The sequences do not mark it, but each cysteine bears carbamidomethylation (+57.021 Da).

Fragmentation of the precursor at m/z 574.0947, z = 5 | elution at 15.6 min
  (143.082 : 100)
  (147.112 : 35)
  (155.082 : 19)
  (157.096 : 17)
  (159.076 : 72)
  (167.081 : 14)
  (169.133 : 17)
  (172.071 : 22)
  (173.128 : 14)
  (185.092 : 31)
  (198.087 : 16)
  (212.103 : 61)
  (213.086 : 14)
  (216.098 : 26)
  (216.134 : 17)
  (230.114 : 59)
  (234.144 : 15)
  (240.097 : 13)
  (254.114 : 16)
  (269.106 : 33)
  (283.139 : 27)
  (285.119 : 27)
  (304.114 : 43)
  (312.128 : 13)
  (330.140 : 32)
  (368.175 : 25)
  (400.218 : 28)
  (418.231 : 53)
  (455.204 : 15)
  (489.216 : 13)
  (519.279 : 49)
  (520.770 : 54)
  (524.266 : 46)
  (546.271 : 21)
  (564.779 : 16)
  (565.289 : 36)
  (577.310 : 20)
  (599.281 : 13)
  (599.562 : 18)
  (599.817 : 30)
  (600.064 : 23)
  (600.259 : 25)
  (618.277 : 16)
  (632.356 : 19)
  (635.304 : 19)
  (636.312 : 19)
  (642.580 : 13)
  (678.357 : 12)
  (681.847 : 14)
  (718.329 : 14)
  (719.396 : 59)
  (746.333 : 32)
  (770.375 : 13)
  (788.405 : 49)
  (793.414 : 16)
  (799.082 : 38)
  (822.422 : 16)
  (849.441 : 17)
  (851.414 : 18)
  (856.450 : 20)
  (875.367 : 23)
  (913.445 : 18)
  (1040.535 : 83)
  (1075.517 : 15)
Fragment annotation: y1 at 147.112 | y2 at 234.144 | y4 at 418.231 | y5 at 519.279 | y6 at 632.356 | y7 at 719.396 | y8 at 856.450 | y10 at 1040.535 | y10^2+ at 520.770 | y11^2+ at 577.310 | y15^2+ at 788.405 | y23^3+ at 799.082 | b2 at 143.082 | b3 at 230.114 | b26^3+ at 849.441 | y2-18 at 216.134 | y4-18 at 400.218 | b3-18 at 212.103 | b4-18 at 283.139 | PS-28 internal at 157.096 | AS internal at 159.076 | PS-18 internal at 167.081 | GN internal at 172.071 | PS internal at 185.092 | SAG-18 internal at 198.087 | SAG internal at 216.098 | SHS internal at 312.128 | SAGN internal at 330.140
Top candidate: AASAGNPSSKPHSVPSHTLPSHSITPSSK - 0.99
PTMs: none
Formula: C122H196N38O42
Explained intensity: 59%
Bond coverage: 14 of 28
Protein: Rho guanine nucleotide exchange factor 7 (ARHGEF7, F1MBM9)
Position in protein: 558-586

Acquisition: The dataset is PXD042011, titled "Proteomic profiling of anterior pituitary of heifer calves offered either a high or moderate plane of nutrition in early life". Species of origin: Bos taurus. Sample conditions: material: anterior pituitary; treatment: high plane of nutrition; time: 21 weeks of age. Protease: trypsin. MS/MS on Q Exactive HF, fragmentation by HCD.